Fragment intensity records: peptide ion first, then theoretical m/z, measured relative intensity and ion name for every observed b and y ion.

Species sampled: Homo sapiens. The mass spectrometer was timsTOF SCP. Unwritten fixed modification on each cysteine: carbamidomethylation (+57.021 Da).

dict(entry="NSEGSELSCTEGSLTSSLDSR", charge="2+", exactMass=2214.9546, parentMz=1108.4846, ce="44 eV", mzs=[331.125, 377.178, 475.178, 604.221, 717.305, 765.374, 1022.511, 1451.595], intensities=[57, 85, 61, 100, 24, 52, 50, 30], ion=["b3", "y3", "b5", "b6", "b7", "y7", "y10", "b14"])

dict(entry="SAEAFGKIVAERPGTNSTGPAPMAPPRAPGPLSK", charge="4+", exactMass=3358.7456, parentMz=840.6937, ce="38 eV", mzs=[234.145, 288.119, 359.156, 506.225, 510.303, 545.822, 563.246, 598.356, 659.869, 691.341, 772.424, 804.425, 814.923, 858.439, 903.493, 922.547, 937.474, 1002.520, 1019.600, 1021.519, 1090.637], intensities=[79, 53, 59, 33, 99, 53, 27, 34, 100, 20, 41, 58, 52, 37, 47, 30, 41, 65, 74, 25, 51], ion=["y2", "b3", "b4", "b5", "y10 2+", "y11 2+", "b6", "y6", "y13 2+", "b7", "y16 2+", "b8", "b16 2+", "b17 2+", "b9", "y9", "b19 2+", "y21 2+", "y10", "b21 2+", "y11"])

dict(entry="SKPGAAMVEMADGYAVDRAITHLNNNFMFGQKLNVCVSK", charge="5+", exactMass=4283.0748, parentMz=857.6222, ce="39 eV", mzs=[216.134, 234.145, 441.246, 474.271, 493.244, 512.283, 538.300, 566.811, 592.312, 640.345, 643.323, 706.355, 742.392, 819.439, 871.434, 950.464], intensities=[24, 100, 52, 67, 56, 21, 48, 69, 9, 73, 9, 77, 56, 33, 48, 83], ion=["b2", "y2", "b5", "y8 2+", "y4", "b6", "y9 2+", "y10 2+", "y5", "y11 2+", "b7", "y6", "b8", "y7", "b9", "y16 2+"])

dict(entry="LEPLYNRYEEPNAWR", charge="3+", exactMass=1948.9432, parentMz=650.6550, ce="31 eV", mzs=[243.134, 322.169, 361.198, 386.690, 432.235, 453.271, 610.794, 643.331, 667.815, 749.347, 772.374, 805.889, 854.416, 901.416, 1064.480], intensities=[49, 68, 51, 81, 43, 57, 59, 75, 99, 100, 90, 54, 83, 87, 11], ion=["b2", "y5 2+", "y2", "y6 2+", "y3", "b4", "y9 2+", "y5", "y10 2+", "y11 2+", "y6", "y12 2+", "y13 2+", "y7", "y8"])

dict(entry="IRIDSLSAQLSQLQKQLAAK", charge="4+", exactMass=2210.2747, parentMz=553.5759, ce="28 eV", mzs=[218.150, 270.192, 289.187, 293.171, 393.229, 498.303, 514.317, 530.330, 549.319, 557.833, 585.336, 614.375, 658.425, 678.404, 698.420, 713.922, 757.438, 785.452, 786.483, 857.497, 899.567, 1114.658], intensities=[43, 62, 37, 75, 41, 35, 49, 32, 100, 53, 79, 49, 7, 52, 51, 48, 59, 31, 55, 37, 25, 30], ion=["y2", "b2", "y3", "b5 2+", "b7 2+", "b4", "y9 2+", "y5", "b10 2+", "y10 2+", "b5", "y11 2+", "y6", "y12 2+", "b6", "y13 2+", "y14 2+", "b7", "y7", "y16 2+", "y8", "y10"])

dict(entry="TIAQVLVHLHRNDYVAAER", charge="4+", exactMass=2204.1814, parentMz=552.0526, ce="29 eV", mzs=[446.236, 488.303, 545.304, 547.273, 615.802, 626.387, 672.344, 708.367, 740.874, 790.408, 846.950, 896.484, 937.437], intensities=[22, 66, 66, 56, 58, 38, 100, 57, 47, 61, 49, 88, 46], ion=["y4", "b9 2+", "y5", "y9 2+", "y10 2+", "b6", "y11 2+", "y6", "y12 2+", "y13 2+", "y14 2+", "y15 2+", "y8"])

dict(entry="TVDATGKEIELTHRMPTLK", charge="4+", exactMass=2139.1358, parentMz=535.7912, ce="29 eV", mzs=[260.197, 316.150, 361.245, 441.753, 458.297, 488.235, 492.276, 548.818, 613.340, 629.830, 669.882, 698.359, 734.403, 745.439, 776.410, 798.451, 802.394, 826.961, 877.485, 882.498, 913.004, 983.545], intensities=[59, 43, 50, 41, 14, 31, 45, 100, 38, 32, 41, 31, 57, 30, 43, 29, 31, 20, 6, 21, 30, 27], ion=["y2", "b3", "y3", "y7 2+", "y4", "b5", "y8 2+", "y9 2+", "y10 2+", "b12 2+", "y11 2+", "b13 2+", "y12 2+", "y6", "b14 2+", "y13 2+", "b8", "y14 2+", "y15 2+", "y7", "y16 2+", "y8"])

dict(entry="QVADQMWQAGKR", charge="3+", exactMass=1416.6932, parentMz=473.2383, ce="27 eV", mzs=[228.134, 303.214, 360.235, 373.209, 414.198, 431.272, 438.729, 502.758, 542.257, 559.331, 560.272, 745.410, 876.451], intensities=[55, 36, 55, 94, 56, 96, 47, 44, 24, 92, 100, 27, 41], ion=["b2", "y2", "y3", "y6 2+", "b4", "y4", "y7 2+", "y8 2+", "b5", "y5", "y9 2+", "y6", "y7"])